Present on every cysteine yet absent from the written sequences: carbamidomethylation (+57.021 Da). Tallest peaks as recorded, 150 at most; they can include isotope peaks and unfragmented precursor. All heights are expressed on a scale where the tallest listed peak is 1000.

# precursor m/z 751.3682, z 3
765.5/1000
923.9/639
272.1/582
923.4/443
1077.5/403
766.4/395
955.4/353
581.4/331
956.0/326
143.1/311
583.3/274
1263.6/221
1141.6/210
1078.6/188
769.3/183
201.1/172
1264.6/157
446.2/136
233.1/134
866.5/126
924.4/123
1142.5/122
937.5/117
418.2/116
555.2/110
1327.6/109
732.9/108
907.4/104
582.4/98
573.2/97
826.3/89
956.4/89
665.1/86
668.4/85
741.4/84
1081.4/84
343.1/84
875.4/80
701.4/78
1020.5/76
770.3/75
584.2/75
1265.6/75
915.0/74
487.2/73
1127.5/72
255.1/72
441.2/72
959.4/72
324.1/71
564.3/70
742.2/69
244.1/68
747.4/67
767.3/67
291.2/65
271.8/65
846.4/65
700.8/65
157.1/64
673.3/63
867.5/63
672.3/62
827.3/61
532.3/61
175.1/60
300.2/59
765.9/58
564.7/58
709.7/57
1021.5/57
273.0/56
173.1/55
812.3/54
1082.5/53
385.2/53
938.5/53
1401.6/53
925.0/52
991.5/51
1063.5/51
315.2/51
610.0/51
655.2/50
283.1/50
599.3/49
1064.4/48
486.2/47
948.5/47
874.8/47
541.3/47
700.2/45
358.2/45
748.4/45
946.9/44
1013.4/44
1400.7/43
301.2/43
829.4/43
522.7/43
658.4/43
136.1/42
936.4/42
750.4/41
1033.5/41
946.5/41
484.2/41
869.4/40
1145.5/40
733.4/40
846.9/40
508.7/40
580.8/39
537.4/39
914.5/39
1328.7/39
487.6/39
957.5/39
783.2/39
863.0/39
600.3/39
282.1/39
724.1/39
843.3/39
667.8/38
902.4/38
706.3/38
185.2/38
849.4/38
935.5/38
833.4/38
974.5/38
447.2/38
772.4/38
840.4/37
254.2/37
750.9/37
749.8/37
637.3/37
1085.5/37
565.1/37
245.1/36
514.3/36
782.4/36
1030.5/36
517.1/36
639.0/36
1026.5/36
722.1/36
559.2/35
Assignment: AAEAPGAGYHWGM(+15.99)ATPSPVLPR (confident, 99%)
Formula: C101H150N28O29S
Calculated monoisotopic mass: 2251.0844 Da
Share of listed intensity explained: 30%
Bonds covered: 12 of 21
Source protein: IMP dehydrogenase subunit (Tery_3306, Q10ZB2)
What each peak is: 136.1: imm Y; 143.1: b2; 157.1: y1-H2O; 175.1: y1; 244.1: a3; 272.1: y2 or b3; 343.1: b4; 385.2: y3; 581.4: y5; 582.4: y5 M+1; 668.4: y6; 732.9: y13^2+; 765.5: y7; 866.5: y8; 867.5: y8 M+1; 907.4: b10-H2O or y17^2+; 937.5: y9; 938.5: y9 M+1; 955.4: y18^2+; 1141.6: y11; 1142.5: y11 M+1; 1327.6: y12; 1328.7: y12 M+1

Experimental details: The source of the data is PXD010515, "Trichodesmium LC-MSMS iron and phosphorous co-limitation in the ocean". Species of origin: Trichodesmium erythraeum IMS101. Recorded for this sample: strain: IMS101. Digestion was done with trypsin. Mass spectrometer used: Orbitrap Fusion. Expect fragment mass errors of up to 0.5 m/z.